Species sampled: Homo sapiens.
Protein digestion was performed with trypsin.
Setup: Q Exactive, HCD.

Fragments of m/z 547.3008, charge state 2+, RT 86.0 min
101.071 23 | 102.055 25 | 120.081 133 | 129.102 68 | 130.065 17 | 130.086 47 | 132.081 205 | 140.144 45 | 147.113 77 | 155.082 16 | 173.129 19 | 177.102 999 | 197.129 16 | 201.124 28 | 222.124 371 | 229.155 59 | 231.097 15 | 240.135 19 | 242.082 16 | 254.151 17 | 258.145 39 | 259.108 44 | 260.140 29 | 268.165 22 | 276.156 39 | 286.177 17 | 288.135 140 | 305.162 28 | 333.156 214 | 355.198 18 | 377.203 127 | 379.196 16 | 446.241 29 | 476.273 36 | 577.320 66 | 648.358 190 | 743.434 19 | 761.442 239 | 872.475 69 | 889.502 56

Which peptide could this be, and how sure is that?
(cam)-FQIATVTEK (0.85)

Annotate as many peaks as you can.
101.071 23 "imm(Q)" | 102.055 25 "imm(E)" | 120.081 133 "imm(F)" | 129.102 68 "y1-H2O" | 130.065 17 "?" | 130.086 47 "y1-NH3" | 132.081 205 "?" | 140.144 45 "?" | 147.113 77 "y1" | 155.082 16 "?" | 173.129 19 "internal-TV-CO" | 177.102 999 "a1" | 197.129 16 "?" | 201.124 28 "internal-TV" | 222.124 371 "?" | 229.155 59 "?" | 231.097 15 "internal-TE" | 240.135 19 "?" | 242.082 16 "?" | 254.151 17 "?" | 258.145 39 "y2-H2O" | 259.108 44 "?" | 260.140 29 "?" | 268.165 22 "internal-IAT-H2O" | 276.156 39 "y2" | 286.177 17 "internal-IAT" | 288.135 140 "?" | 305.162 28 "a2" | 333.156 214 "b2" | 355.198 18 "?" | 377.203 127 "y3" | 379.196 16 "?" | 446.241 29 "b3" | 476.273 36 "y4" | 577.320 66 "y5" | 648.358 190 "y6" | 743.434 19 "y7-H2O" | 761.442 239 "y7" | 872.475 69 "y8-NH3" | 889.502 56 "y8"

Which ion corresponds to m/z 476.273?
m/z 476.273: y4, the last 4 residues (VTEK), charge 1+.